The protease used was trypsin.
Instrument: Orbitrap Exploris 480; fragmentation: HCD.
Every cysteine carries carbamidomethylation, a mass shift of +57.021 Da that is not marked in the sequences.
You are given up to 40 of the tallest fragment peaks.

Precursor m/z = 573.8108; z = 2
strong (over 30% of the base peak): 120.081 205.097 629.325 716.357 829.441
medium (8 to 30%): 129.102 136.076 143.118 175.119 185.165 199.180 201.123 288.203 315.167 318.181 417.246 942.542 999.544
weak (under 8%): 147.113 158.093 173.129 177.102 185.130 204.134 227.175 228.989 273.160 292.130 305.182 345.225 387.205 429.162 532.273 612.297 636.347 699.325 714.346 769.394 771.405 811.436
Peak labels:
- 175.12: y1 +R
- 288.20: y2 +I
- 417.25: y3 +E
- 532.27: y4 +D
- 629.33: y5 +P
- 315.17: y5++
- 716.36: y6 +S
- 829.44: y7 +L
- 999.54: y9 +GI
- 205.10: b2 +FG
- 318.18: b3 +I
- 158.09: y1-NH3
- 612.30: y5-NH3
- 699.33: y6-NH3
- 811.44: y7-H2O
- 177.10: a2
- 173.13: LS-CO internal
- 199.18: IL-CO internal
- 201.12: LS internal
- 227.18: IL internal
- 429.16: SPDE internal
- 120.08: imm F
Best hit: FGILSPDEIR
Posterior probability: 99%
Calculated mass: 1145.6081 Da | Cleavages seen: 9 of 9 | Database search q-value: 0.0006 | Neutral mass: 1145.607 Da